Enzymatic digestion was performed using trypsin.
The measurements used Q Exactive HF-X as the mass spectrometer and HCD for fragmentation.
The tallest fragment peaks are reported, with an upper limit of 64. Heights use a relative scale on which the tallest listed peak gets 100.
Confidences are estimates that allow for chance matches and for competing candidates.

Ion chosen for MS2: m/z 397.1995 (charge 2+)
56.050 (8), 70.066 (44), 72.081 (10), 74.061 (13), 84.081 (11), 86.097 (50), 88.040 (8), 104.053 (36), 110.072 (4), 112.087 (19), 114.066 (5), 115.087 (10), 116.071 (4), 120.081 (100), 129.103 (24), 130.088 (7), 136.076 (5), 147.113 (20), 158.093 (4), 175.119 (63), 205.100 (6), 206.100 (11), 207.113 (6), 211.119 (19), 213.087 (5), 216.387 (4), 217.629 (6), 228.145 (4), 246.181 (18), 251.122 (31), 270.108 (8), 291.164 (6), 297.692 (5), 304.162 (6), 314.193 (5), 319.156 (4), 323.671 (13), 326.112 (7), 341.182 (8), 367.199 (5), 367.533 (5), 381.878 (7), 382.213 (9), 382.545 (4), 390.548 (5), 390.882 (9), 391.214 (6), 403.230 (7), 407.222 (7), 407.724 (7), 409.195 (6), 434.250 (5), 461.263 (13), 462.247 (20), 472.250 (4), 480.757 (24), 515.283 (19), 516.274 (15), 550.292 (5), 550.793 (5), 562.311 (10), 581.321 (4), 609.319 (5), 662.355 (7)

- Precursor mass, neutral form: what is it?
  From (m/z − 1.00728) × 2 we get 792.384 Da.

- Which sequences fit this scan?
  MFGPDVK
How sure: 90%

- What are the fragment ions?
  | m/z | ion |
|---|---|
| 70.066 | imm. P |
| 72.081 | imm. V |
| 84.081 | imm. K-NH3 |
| 88.040 | imm. D |
| 104.053 | imm. M |
| 120.081 | imm. F |
| 129.103 | y1-H2O |
| 130.088 | y1-NH3 |
| 147.113 | y1 |
| 246.181 | y2 |
| 251.122 | a2 |
| 270.108 | int(GPD) |
| 515.283 | y5 |
| 662.355 | y6 |

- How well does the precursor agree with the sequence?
  Against the calculated m/z of 397.1993, the error is +0.5 ppm.